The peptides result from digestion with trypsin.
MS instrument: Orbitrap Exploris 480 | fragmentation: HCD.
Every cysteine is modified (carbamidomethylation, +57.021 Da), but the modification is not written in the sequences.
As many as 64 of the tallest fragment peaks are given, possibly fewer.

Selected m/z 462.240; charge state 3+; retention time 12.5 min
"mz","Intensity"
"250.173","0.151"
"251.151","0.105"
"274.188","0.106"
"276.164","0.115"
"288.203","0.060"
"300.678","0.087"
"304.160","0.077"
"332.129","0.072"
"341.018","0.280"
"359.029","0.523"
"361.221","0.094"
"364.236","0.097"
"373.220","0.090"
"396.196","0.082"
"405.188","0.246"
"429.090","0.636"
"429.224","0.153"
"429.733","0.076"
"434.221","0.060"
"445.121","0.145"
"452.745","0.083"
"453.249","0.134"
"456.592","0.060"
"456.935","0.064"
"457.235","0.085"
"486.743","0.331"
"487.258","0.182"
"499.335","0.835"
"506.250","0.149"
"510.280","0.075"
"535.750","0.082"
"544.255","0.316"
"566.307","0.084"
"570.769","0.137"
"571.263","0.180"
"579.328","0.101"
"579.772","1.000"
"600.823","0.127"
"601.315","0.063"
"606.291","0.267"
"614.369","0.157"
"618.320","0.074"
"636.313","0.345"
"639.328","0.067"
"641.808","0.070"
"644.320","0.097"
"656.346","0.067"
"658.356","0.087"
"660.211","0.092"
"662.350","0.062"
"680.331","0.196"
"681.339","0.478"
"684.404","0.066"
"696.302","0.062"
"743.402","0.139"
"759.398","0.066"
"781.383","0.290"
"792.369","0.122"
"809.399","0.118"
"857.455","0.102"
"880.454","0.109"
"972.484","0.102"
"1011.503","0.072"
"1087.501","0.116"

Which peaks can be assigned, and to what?
m/z 250.17: y4++
m/z 274.19: y2
m/z 429.22: y7++
m/z 486.74: y8++
m/z 499.34: y4
m/z 535.75: y9-NH3++
m/z 544.26: y9++
m/z 570.77: y10-H2O++
m/z 571.26: y10-NH3++
m/z 579.77: y10++
m/z 614.37: y5
m/z 636.31: y11++
m/z 743.40: y6
m/z 857.46: y7
m/z 972.48: y8
m/z 1087.50: y9

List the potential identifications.
ILADDNEDPKVR
Estimated confidence: 0.99

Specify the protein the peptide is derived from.
PBS lyase HEAT repeat-like domain protein (MXAN_1542, Q1DC29), residues 64 to 75.